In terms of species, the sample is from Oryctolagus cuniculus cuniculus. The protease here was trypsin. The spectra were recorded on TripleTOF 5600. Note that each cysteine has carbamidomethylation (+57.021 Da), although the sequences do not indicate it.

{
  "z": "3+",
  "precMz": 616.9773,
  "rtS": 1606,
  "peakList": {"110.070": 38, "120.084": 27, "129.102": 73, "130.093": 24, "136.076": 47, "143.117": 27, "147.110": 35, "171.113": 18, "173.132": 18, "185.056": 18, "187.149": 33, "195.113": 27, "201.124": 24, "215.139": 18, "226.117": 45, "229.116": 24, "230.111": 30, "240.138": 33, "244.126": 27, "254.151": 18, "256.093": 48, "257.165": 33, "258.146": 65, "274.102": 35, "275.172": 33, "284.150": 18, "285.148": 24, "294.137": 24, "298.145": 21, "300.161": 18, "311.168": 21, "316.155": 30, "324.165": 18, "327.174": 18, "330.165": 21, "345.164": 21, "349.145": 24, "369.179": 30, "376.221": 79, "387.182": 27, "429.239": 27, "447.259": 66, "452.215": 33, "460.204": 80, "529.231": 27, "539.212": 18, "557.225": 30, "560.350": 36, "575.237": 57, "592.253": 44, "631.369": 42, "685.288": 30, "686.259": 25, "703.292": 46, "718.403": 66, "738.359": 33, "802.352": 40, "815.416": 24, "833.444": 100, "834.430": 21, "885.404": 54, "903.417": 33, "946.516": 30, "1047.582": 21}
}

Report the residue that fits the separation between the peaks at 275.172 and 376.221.
The gap is 101.049, which matches threonine (T), residue mass 101.048.

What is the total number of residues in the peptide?
A total of 17 residues.

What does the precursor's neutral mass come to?
It is 1847.910 Da, since (m/z − 1.00728) × 3 gives that value.

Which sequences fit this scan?
DKTDDQVTIDSALATQK 0.99

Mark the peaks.
275.172 y(2) +QK; 376.221 y(3) +T; 447.259 y(4) +A; 560.350 y(5) +L; 631.369 y(6) +A; 718.403 y(7) +S; 833.444 y(8) +D; 946.516 y(9) +I; 1047.582 y(10) +T; 244.126 b(2) +DK; 460.204 b(4) +TD; 575.237 b(5) +D; 703.292 b(6) +Q; 802.352 b(7) +V; 903.417 b(8) +T; 452.215 b(8)(2+); 129.102 y(1)-H2O; 258.146 y(2)-NH3; 429.239 y(4)-H2O; 815.416 y(8)-H2O; 226.117 b(2)-H2O; 557.225 b(5)-H2O; 685.288 b(6)-H2O; 686.259 b(6)-NH3; 885.404 b(8)-H2O; 201.124 internal-VT; 215.139 internal-TI; 316.155 internal-IDS; 330.165 internal-TID

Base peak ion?
The peak at m/z 833.444 is y(8): the last 8 residues (DSALATQK), charge 1+.